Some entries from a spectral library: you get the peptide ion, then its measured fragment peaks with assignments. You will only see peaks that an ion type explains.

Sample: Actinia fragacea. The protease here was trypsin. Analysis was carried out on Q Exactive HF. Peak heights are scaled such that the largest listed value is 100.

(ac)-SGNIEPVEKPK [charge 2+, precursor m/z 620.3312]
102.055 8 a1
129.102 100 y1-H2O
130.049 11 b1
147.112 10 y1
169.060 10 b2-H2O
244.165 26 y2
283.103 9 b3-H2O
301.113 51 b3
326.170 21 int EPV
372.259 12 y3
386.202 13 a4
414.197 20 b4
454.264 21 int PVEK
697.422 66 y6
808.454 17 y7-H2O
826.464 24 y7
Assignment confidence: 99%

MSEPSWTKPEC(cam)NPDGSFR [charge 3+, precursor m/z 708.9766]
102.055 29 imm E
104.053 40 imm M
120.080 13 imm F
157.097 9 int PS-CO
159.091 26 imm W
175.118 14 y1
185.092 17 int PS
191.084 15 a2
201.069 42 b2-H2O
219.079 23 b2
230.149 16 int TK
330.110 39 b3-H2O
339.663 23 y6^2+
348.120 10 b3
353.160 20 int PSW-H2O
371.169 10 int PSW
466.240 45 y4
472.218 12 int PSWT
581.265 11 y5
589.743 15 y10^2+
593.267 15 y15^3+
600.312 15 int PSWTK
653.794 18 y11^2+
678.319 53 y6
704.314 10 y12^2+
797.352 11 y13^2+
840.870 20 y14^2+
889.400 42 y15^2+
1178.484 100 y10
1306.582 12 y11
Assignment confidence: 99%

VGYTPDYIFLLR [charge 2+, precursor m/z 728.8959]
136.075 58 imm Y
157.097 5 b2
175.118 6 y1
193.097 3 int GY-CO
213.086 5 int PD
221.091 4 int GY
237.123 6 int YT-CO
247.107 3 int YT-H2O
265.117 10 int YT
288.202 2 y2
304.128 6 int GYT-H2O
320.159 12 b3
322.139 10 int GYT
376.149 5 int PDY
393.211 3 a4
401.285 3 y3
403.196 6 b4-H2O
421.206 8 b4
489.233 2 int PDYI
518.793 13 y8^2+
548.354 12 y4
560.311 3 y9-H2O^2+
569.317 4 y9^2+
636.299 2 int PDYIF
641.842 3 y10-H2O^2+
661.437 8 y5
670.355 2 y11-H2O^2+
824.500 25 y6
939.526 12 y7
1036.579 100 y8
1137.627 15 y9
1300.695 3 y10
1357.711 8 y11
Assignment confidence: 99%